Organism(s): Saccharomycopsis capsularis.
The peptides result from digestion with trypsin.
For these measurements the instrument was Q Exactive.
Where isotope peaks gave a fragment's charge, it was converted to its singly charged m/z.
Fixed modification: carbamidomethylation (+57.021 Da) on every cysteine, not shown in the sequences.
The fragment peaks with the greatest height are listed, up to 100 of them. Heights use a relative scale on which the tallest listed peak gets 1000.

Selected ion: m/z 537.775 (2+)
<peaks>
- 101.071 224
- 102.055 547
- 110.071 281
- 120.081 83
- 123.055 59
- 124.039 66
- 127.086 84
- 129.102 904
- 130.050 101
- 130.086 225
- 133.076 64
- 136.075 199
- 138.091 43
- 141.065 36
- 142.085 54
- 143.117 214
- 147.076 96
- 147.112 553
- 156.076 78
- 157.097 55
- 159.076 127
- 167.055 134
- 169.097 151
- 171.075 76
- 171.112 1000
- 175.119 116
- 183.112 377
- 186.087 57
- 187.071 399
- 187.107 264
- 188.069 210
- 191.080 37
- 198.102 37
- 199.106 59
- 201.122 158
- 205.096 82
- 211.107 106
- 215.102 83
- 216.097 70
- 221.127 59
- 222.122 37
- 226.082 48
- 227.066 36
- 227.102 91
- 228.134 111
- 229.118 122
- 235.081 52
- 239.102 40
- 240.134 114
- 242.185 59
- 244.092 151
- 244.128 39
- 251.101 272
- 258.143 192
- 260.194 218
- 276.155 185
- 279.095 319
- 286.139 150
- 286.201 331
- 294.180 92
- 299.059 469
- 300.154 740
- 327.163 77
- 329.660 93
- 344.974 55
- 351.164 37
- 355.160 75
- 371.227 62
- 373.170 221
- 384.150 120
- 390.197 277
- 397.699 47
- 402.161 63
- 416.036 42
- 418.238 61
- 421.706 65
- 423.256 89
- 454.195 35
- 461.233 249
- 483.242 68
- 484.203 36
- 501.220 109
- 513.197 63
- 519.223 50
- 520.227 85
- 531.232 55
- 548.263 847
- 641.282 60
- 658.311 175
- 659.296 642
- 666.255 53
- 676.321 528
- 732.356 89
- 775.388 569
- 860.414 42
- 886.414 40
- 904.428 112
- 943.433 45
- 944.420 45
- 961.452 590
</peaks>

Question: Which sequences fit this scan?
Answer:
  LGEVQSANEK (confidence 99%)

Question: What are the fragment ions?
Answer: y1 147.112, y2 276.155, y3 390.197, y4 461.233, y5 548.263, y6 676.321, y7 775.388, y8 904.428, y9 961.452, b2 171.112, b3 300.154, y1-H2O 129.102, y1-NH3 130.086, y2-H2O 258.143, y3-NH3 373.170, y5-NH3 531.232, y6-H2O 658.311, y6-NH3 659.296, y6-H2O^2+ 329.660, y8-H2O 886.414, y9-H2O 943.433, y9-NH3 944.420, a2 143.117, int(SA-H2O) 141.065, int(SA) 159.076, int(AN) 186.087, int(GE) 187.071, int(EV-CO) 201.122, int(EV-H2O) 211.107, int(QS) 216.097, int(NE-H2O) 226.082, int(VQ) 228.134, int(EV) 229.118, int(NE) 244.092, int(GEV) 286.139, int(SANE) 402.161, immonium Q 101.071, immonium E 102.055

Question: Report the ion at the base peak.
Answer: At m/z 171.112 the ion is b2, which denotes the first 2 residues (LG), charge 1+.